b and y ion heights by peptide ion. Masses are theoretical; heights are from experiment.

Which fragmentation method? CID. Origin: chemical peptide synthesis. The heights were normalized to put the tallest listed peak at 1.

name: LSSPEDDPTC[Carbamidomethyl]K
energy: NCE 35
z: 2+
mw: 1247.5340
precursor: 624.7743
mz: [201.123,288.155,307.143,368.153,385.208,408.191,432.674,481.200,505.244,514.251,524.716,568.232,620.271,629.278,735.298,744.305,841.357,864.340,942.405,961.393,1048.425,1102.436,1135.457]
intensity: [0.02,0.01,0.02,0.01,0.01,0.02,0.01,0.70,0.37,0.01,1.00,0.04,0.01,0.01,0.12,0.11,0.01,0.06,0.01,0.43,0.18,0.02,0.04]
ann: ["b(2)","b(3)","y(2)","y(6)++","b(4)","y(3)","y(7)++","y(8)++","y(4)","b(5)","y(9)++","y(10)++","y(5)","b(6)","y(6)","b(7)","b(8)","y(7)","b(9)","y(8)","y(9)","b(10)","y(10)"]

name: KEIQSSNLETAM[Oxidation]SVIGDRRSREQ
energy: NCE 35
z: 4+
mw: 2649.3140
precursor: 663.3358
mz: [225.789,250.147,258.145,260.130,276.119,277.823,316.165,335.172,337.179,338.180,371.229,372.867,394.201,405.890,416.231,432.220,434.901,450.743,473.744,483.912,499.287,502.255,507.591,515.264,519.252,541.274,558.797,565.788,584.288,586.320,601.307,608.331,651.847,673.352,675.353,689.008,711.364,718.019,718.340,725.365,740.374,760.705,760.884,787.394,792.408,811.407,824.417,831.454,835.422,841.414,852.927,875.929,900.479,910.441,932.471,946.481,988.491,989.492,1003.503,1029.521,1033.008,1066.542,1076.524,1116.587,1130.569,1201.606,1215.655,1302.687,1435.673,1449.723,1520.760,1534.742,1819.874]
intensity: [0.01,0.01,0.03,0.01,0.01,0.15,0.01,0.01,0.01,0.02,0.04,0.02,0.01,0.01,0.36,0.02,0.02,0.05,0.02,0.03,0.03,0.02,0.05,0.03,0.02,0.15,0.04,0.02,0.08,0.02,0.05,0.01,0.15,0.03,0.01,0.07,0.02,0.25,0.25,0.06,0.02,0.43,0.43,0.12,0.18,0.19,0.04,0.03,0.33,1.00,0.02,0.09,0.09,0.02,0.02,0.01,0.01,0.01,0.01,0.05,0.01,0.01,0.04,0.01,0.02,0.01,0.01,0.01,0.01,0.01,0.01,0.01,0.01]
ann: ["y(5)+++","b(4)++","b(2)","y(4)++","y(2)","y(6)+++","y(7)+++","y(8)+++","b(6)++","y(5)++","b(3)","y(9)+++","b(7)++","y(10)+++","y(6)++","y(3)","y(11)+++","b(8)++","y(7)++","y(12)+++","b(4)","y(8)++","y(13)+++","b(9)++","y(4)","y(14)+++","y(9)++","b(10)++","y(15)+++","b(5)","b(11)++","y(10)++","y(11)++","b(6)","y(5)","y(18)+++","b(19)+++","y(19)+++","b(13)++","y(12)++","b(20)+++","y(20)+++","y(13)++","b(7)","b(21)+++","y(14)++","b(15)++","y(6)","b(22)+++","y(22)+++","b(16)++","y(15)++","b(8)","b(17)++","y(16)++","y(7)","b(18)++","y(17)++","y(8)","b(9)","y(18)++","b(19)++","y(19)++","y(9)","b(10)","b(11)","y(10)","y(11)","b(13)","y(12)","y(13)","b(14)","b(17)"]

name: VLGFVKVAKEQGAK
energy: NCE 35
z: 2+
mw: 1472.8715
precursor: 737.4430
mz: [213.160,218.150,270.181,275.171,366.206,372.244,403.230,415.740,417.250,479.788,516.318,529.322,532.273,536.332,600.361,602.856,628.872,631.367,644.413,660.367,664.390,687.909,731.405,743.481,814.519,830.473,942.614,958.568,1057.636,1071.656,1199.715,1204.705,1256.736,1261.726,1327.773,1374.810]
intensity: [0.02,0.01,0.10,0.07,0.01,0.08,0.28,0.01,0.24,0.06,0.18,0.14,0.26,0.01,0.04,0.14,0.01,0.88,0.11,0.30,0.07,0.34,0.24,0.14,0.27,0.91,0.14,1.00,0.48,0.16,0.13,0.03,0.04,0.19,0.05,0.01]
ann: ["b(2)","y(2)","b(3)","y(3)","y(7)++","b(7)++","y(4)","y(8)++","b(4)","y(9)++","b(5)","y(10)++","y(5)","b(10)++","b(11)++","y(11)++","b(12)++","y(12)++","b(6)","y(6)","b(13)++","y(13)++","y(7)","b(7)","b(8)","y(8)","b(9)","y(9)","y(10)","b(10)","b(11)","y(11)","b(12)","y(12)","b(13)","y(13)"]

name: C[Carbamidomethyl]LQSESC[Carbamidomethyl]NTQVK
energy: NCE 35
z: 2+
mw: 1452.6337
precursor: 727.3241
mz: [246.181,274.122,374.240,375.184,402.181,475.287,483.221,489.213,589.330,590.767,618.255,647.309,705.287,749.361,836.393,865.318,965.436,979.361,1052.468,1080.408,1180.526,1208.467,1307.536]
intensity: [0.22,0.14,0.07,0.01,0.45,0.14,0.01,0.09,0.12,0.18,0.21,0.02,0.10,0.25,0.92,0.05,0.23,0.04,1.00,0.08,0.37,0.08,0.15]
ann: ["y(2)","b(2)","y(3)","y(6)++","b(3)","y(4)","y(8)++","b(4)","y(5)","y(10)++","b(5)","y(11)++","b(6)","y(6)","y(7)","b(7)","y(8)","b(8)","y(9)","b(9)","y(10)","b(10)","b(11)"]

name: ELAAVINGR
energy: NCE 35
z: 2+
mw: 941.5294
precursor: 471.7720
mz: [175.119,232.140,243.134,279.672,314.171,315.190,346.183,350.709,385.208,459.267,484.277,558.336,597.361,629.373,700.410,711.404,768.425,813.494]
intensity: [0.03,0.04,0.06,0.01,0.04,0.03,0.25,0.06,0.07,1.00,0.11,0.47,0.04,0.14,0.17,0.01,0.01,0.01]
ann: ["y(1)","y(2)","b(2)","y(5)++","b(3)","y(6)++","y(3)","y(7)++","b(4)","y(4)","b(5)","y(5)","b(6)","y(6)","y(7)","b(7)","b(8)","y(8)"]

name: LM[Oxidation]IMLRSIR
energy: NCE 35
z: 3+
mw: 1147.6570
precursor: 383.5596
mz: [144.605,175.119,188.121,261.127,266.172,288.203,322.714,374.211,375.235,387.722,388.234,431.238,444.776,505.251,518.294,618.335,644.420,774.436,775.461,861.469,888.545,974.553]
intensity: [0.01,0.01,0.01,0.04,0.01,0.01,0.02,0.02,0.05,0.01,0.02,0.01,1.00,0.01,0.25,0.01,0.01,0.01,0.01,0.01,0.01,0.01]
ann: ["y(2)++","y(1)","y(3)++","b(2)","y(4)++","y(2)","y(5)++","b(3)","y(3)","b(6)++","y(6)++","b(7)++","y(7)++","b(4)","y(8)++","b(5)","y(5)","b(6)","y(6)","b(7)","y(7)","b(8)"]

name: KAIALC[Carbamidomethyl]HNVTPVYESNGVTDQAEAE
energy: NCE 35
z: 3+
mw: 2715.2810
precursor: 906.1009
mz: [313.223,329.191,348.140,384.261,397.721,419.177,497.345,504.276,547.236,554.800,603.327,652.861,657.375,662.263,734.392,763.310,794.434,798.914,842.430,862.379,919.400,927.962,977.496,1007.545,1028.020,1030.464,1033.443,1085.533,1108.593,1110.479,1120.475,1149.563,1167.021,1185.081,1202.540,1205.646,1249.518,1249.603,1259.082,1285.121,1294.600,1304.714,1412.581,1467.778,1511.650,1608.702,1683.852,1709.750]
intensity: [0.01,0.01,0.03,0.02,0.02,0.03,0.03,0.10,0.02,0.27,0.05,0.30,0.02,0.06,0.14,0.16,0.04,0.34,0.16,0.06,0.03,0.06,0.69,0.03,0.25,0.02,0.04,0.18,0.07,0.02,0.12,0.29,0.03,0.43,0.06,0.01,1.00,1.00,0.01,0.31,0.03,0.02,0.10,0.01,0.01,0.15,0.01,0.03]
ann: ["b(3)","b(6)++","y(3)","b(4)","b(7)++","y(4)","b(5)","b(9)++","y(5)","b(10)++","b(11)++","b(12)++","b(6)","y(6)","b(13)++","y(7)","b(7)","b(14)++","b(15)++","y(8)","y(9)","b(17)++","b(18)++","b(9)","b(19)++","y(19)++","y(10)","b(20)++","b(10)","y(20)++","y(11)","b(21)++","y(21)++","b(22)++","y(22)++","b(11)","y(12)","b(23)++","y(23)++","b(24)++","y(24)++","b(12)","y(13)","b(13)","y(14)","y(15)","b(15)","y(16)"]

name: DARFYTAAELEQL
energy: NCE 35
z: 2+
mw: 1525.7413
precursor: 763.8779
mz: [260.160,343.172,389.203,413.198,448.717,490.241,502.287,513.238,569.780,631.330,634.301,653.304,670.846,698.331,702.367,706.364,754.352,773.404,825.389,874.452,896.426,1025.469,1037.515,1138.553,1184.583,1267.595,1340.684,1395.654,1411.722]
intensity: [0.16,0.06,0.12,0.01,0.01,0.05,0.25,0.10,0.32,0.33,0.82,0.35,0.03,0.61,0.25,0.03,0.20,0.08,0.46,0.24,0.84,1.00,0.05,0.81,0.06,0.76,0.01,0.01,0.01]
ann: ["y(2)","b(3)","y(3)","b(7)++","b(8)++","b(4)","y(4)","b(9)++","b(10)++","y(5)","b(11)++","b(5)","y(11)++","b(12)++","y(6)","y(12)++","b(6)","y(7)","b(7)","y(8)","b(8)","b(9)","y(9)","b(10)","y(10)","b(11)","y(11)","b(12)","y(12)"]

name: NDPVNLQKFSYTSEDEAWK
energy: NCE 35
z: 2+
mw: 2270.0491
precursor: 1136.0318
mz: [327.130,333.192,404.229,426.198,533.272,540.241,608.262,648.299,653.325,653.825,745.844,777.341,781.384,809.873,812.386,864.373,866.415,869.900,909.479,923.436,934.421,965.421,969.939,972.971,1021.497,1056.547,1062.979,1128.484,1143.579,1215.516,1306.643,1362.585,1407.690,1490.680,1494.722,1618.738,1623.765,1731.822,1738.792,1845.865,1867.834,1938.872,1944.934]
intensity: [0.01,0.01,0.01,0.01,0.04,0.01,0.01,0.04,0.03,0.03,0.02,0.02,0.02,0.03,0.01,0.04,0.02,0.01,0.02,0.08,0.01,0.08,0.04,0.01,1.00,0.03,0.05,0.04,0.02,0.15,0.05,0.16,0.01,0.10,0.02,0.06,0.04,0.05,0.07,0.03,0.03,0.03,0.01]
ann: ["b(3)","y(2)","y(3)","b(4)","y(4)","b(5)","y(10)++","y(5)","b(6)","b(11)++","y(12)++","y(6)","b(7)","y(13)++","b(14)++","y(7)","y(14)++","b(15)++","b(8)","y(15)++","b(16)++","y(8)","b(17)++","y(16)++","y(17)++","b(9)","b(18)++","y(9)","b(10)","y(10)","b(11)","y(11)","b(12)","y(12)","b(13)","y(13)","b(14)","y(14)","b(15)","y(15)","b(16)","b(17)","y(16)"]

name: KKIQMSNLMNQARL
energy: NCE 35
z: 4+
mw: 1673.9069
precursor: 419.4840
mz: [124.099,129.102,132.102,180.124,210.465,239.476,244.153,257.197,277.490,288.203,301.174,315.185,315.194,359.240,366.695,370.281,415.731,423.237,439.565,480.258,487.299,498.340,515.278,516.278,523.774,537.794,589.294,594.815,601.342,629.380,653.324,658.844,694.363,709.866,716.412,732.382,772.413,830.455,845.466,943.539,959.509]
intensity: [0.01,0.02,0.04,0.01,0.01,0.01,0.05,0.01,0.01,0.10,0.33,0.03,0.03,0.78,0.08,0.08,0.01,0.01,0.48,0.04,0.31,0.03,0.18,0.41,0.02,0.96,0.02,0.17,1.00,0.01,0.01,0.02,0.01,0.02,0.02,0.01,0.01,0.01,0.01,0.01,0.01]
ann: ["b(3)+++","b(2)++","y(1)","y(3)++","b(5)+++","b(6)+++","y(4)++","b(2)","b(7)+++","y(2)","y(5)++","b(8)+++","b(5)++","y(3)","y(6)++","b(3)","b(7)++","y(7)++","b(11)+++","y(8)++","y(4)","b(4)","b(13)+++","y(13)+++","y(9)++","b(9)++","y(10)++","b(10)++","y(5)","b(5)","y(11)++","b(11)++","b(12)++","y(12)++","b(6)","y(6)","b(13)++","b(7)","y(7)","b(8)","y(8)"]

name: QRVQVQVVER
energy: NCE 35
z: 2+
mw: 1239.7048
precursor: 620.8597
mz: [175.119,285.167,304.162,306.185,365.216,370.214,384.235,403.230,419.748,429.246,469.283,502.298,512.294,533.804,556.830,630.357,729.425,739.421,838.489,857.484,937.558,956.552,1066.600]
intensity: [0.13,0.18,0.10,0.04,0.01,0.14,0.06,0.27,0.20,0.01,0.03,0.28,0.20,0.07,0.24,0.35,0.47,0.29,0.41,0.49,0.40,0.94,1.00]
ann: ["y(1)","b(2)","y(2)","b(5)++","y(6)++","b(6)++","b(3)","y(3)","b(7)++","y(7)++","b(8)++","y(4)","b(4)","b(9)++","y(9)++","y(5)","y(6)","b(6)","b(7)","y(7)","b(8)","y(8)","b(9)"]

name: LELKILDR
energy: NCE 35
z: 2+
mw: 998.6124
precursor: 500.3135
mz: [175.119,243.134,290.146,299.202,322.708,356.218,379.250,403.230,413.258,443.771,484.313,516.314,597.397,644.409,710.481,757.493,825.508,886.536]
intensity: [0.33,0.37,0.06,0.01,0.08,0.09,1.00,0.33,0.01,0.11,0.07,0.86,0.13,0.45,0.05,0.52,0.56,0.02]
ann: ["y(1)","b(2)","y(2)","b(5)++","y(5)++","b(3)","y(6)++","y(3)","b(7)++","y(7)++","b(4)","y(4)","b(5)","y(5)","b(6)","y(6)","b(7)","y(7)"]

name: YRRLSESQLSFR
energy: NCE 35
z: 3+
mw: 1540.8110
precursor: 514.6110
mz: [161.597,175.119,205.113,238.640,295.182,320.172,322.187,338.698,369.201,403.219,409.219,446.735,476.273,477.238,510.765,522.303,567.307,589.357,610.823,611.831,650.362,684.357,737.394,805.432,866.437,892.464,953.469,1020.522,1066.553,1220.638,1222.654]
intensity: [0.01,0.27,0.01,0.19,0.04,0.06,0.16,0.15,0.10,0.77,1.00,0.30,0.09,0.05,0.01,0.80,0.25,0.07,0.91,0.45,0.35,0.73,0.75,0.02,0.07,0.02,0.07,0.01,0.08,0.01,0.01]
ann: ["y(2)++","y(1)","y(3)++","b(3)++","b(4)++","b(2)","y(2)","b(5)++","y(6)++","b(6)++","y(3)","b(7)++","b(3)","y(8)++","b(8)++","y(4)","b(9)++","b(4)","b(10)++","y(10)++","y(5)","b(11)++","y(6)","b(6)","y(7)","b(7)","y(8)","b(8)","y(9)","b(10)","y(10)"]

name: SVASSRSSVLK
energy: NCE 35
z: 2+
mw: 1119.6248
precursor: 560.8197
mz: [187.108,258.145,260.197,338.175,345.177,345.219,359.265,381.691,388.735,431.225,432.209,432.251,446.297,467.769,487.767,517.304,533.329,588.310,675.342,689.430,762.374,776.462,861.442,863.495,934.532,974.527,1033.600]
intensity: [0.15,0.04,0.22,0.01,0.02,0.02,0.04,0.01,0.02,0.01,0.13,0.13,0.05,0.77,0.03,0.10,0.06,0.06,0.09,0.05,0.10,0.10,0.90,0.22,0.50,1.00,0.01]
ann: ["b(2)","b(3)","y(2)","b(7)++","b(4)","y(6)++","y(3)","b(8)++","y(7)++","b(9)++","b(5)","y(8)++","y(4)","y(9)++","b(10)++","y(10)++","y(5)","b(6)","b(7)","y(6)","b(8)","y(7)","b(9)","y(8)","y(9)","b(10)","y(10)"]